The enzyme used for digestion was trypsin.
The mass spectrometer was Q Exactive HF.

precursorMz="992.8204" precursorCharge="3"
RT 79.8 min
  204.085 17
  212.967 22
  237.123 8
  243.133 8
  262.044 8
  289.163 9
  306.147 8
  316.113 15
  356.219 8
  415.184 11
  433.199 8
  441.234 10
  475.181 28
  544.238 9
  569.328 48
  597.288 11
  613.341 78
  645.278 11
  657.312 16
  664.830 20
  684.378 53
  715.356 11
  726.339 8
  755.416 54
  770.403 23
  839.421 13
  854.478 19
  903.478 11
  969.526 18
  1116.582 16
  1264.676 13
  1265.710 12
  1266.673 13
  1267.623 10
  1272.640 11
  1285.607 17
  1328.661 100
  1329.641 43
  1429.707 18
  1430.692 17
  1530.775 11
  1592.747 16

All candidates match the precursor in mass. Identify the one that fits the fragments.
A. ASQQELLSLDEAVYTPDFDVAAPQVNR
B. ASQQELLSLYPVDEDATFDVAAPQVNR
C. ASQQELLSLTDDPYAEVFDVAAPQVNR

Choose A, ASQQELLSLDEAVYTPDFDVAAPQVNR.

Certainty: 0.99
Marked peaks:
y2	289.163
y5	613.341
y6	684.378
y7	755.416
y8	854.478
y9	969.526
y10	1116.582
y12	1328.661
y12^2	664.830
y13	1429.707
y13^2	715.356
y14	1592.747
b5	544.238
b6	657.312
b7	770.403
b12	1285.607
y23-H2O^2	1272.640
b8-H2O	839.421
b12-H2O	1267.623
internal EL	243.133
internal DEA	316.113
internal ELL	356.219
internal DEAV	415.184
internal PDFD	475.181